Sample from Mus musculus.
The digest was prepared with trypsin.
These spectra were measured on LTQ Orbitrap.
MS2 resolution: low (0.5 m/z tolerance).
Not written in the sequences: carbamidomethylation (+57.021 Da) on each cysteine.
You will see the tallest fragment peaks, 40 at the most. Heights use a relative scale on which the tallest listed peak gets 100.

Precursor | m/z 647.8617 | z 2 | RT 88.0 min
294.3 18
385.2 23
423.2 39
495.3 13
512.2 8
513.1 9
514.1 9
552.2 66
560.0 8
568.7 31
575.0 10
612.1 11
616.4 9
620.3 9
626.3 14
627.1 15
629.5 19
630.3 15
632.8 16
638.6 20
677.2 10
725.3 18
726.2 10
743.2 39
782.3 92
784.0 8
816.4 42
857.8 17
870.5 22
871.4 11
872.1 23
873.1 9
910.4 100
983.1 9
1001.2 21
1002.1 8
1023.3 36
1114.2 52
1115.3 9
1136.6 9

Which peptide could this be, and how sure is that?
SALLQMVEELR[+6.0201] [99%]

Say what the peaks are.
y(2): 294.3
b(4): 385.2
y(3): 423.2
b(5)-H2O: 495.3
y(8) 2+: 512.2
b(5): 513.1
y(4): 552.2
y(9) 2+: 568.7
b(6)-H2O: 626.3
b(6)-NH3: 627.1
precursor-H2O 2+: 638.6
b(7)-H2O: 725.3
b(7): 743.2
y(6): 782.3
b(8): 872.1
b(8) iso1: 873.1
y(7): 910.4
b(9): 1001.2
b(9) iso1: 1002.1
y(8): 1023.3
b(10): 1114.2
b(10) iso1: 1115.3
y(9): 1136.6

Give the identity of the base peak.
At m/z 910.4 the ion is y(7), which denotes the last 7 residues (QMVEELR), charge 1+.

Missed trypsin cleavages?
Count: 0.

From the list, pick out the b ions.
b4, b5, b7, b8, b9 and b10.

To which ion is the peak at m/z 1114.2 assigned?
Ion: b(10). m/z: 1114.2. Corresponds to the first 10 residues (SALLQMVEEL), charge 1+.